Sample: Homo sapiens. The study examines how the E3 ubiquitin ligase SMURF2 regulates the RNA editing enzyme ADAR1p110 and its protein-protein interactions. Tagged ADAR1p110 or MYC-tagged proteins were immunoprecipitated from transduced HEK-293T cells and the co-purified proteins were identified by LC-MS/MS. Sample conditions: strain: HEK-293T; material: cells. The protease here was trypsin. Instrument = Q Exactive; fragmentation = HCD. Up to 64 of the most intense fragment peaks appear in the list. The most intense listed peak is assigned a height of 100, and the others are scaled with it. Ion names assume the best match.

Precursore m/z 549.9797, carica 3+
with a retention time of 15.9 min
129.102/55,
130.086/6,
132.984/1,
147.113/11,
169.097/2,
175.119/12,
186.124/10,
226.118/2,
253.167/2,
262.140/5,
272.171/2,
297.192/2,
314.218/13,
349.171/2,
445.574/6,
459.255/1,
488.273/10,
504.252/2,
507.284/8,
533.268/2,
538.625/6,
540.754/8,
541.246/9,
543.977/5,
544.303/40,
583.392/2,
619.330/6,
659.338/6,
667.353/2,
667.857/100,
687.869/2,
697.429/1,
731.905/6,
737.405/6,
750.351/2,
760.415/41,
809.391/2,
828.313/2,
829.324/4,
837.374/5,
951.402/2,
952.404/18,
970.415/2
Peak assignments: y_1 +R (175.12), y_5 (583.39), y_6 +N (697.43), y_10^2 (619.33), y_11^2 +P (667.86), y_11^3 (445.57), y_12^2 +K (731.91), y_12^3 (488.27), y_13^2 +G (760.42), b_2 +KG (186.12), b_3 +K (314.22), b_9^2 (533.27), b_12^2 +PVL (687.87), b_13^2 +V (737.41), y_11-17^2 (659.34), b_2-17 (169.10), b_3-17 (297.19), precursor-18^3 (543.98), precursor-17^3 (544.30)
First choice: KGKPHC(cam)SRNPVLVR (confidence 99%)
Mods: carbamidomethylation on C6 | Formula: C70H122N26O18S | Bond coverage: 8 of 13 | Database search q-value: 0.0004 | Source protein: Large ribosomal subunit protein eL6 (RPL6, Q02878) | Location: 39-52 | Taxon: Homo sapiens | Neutral mass: 1646.917 Da | Order not shown by the fragments: H5-R8, P10-L12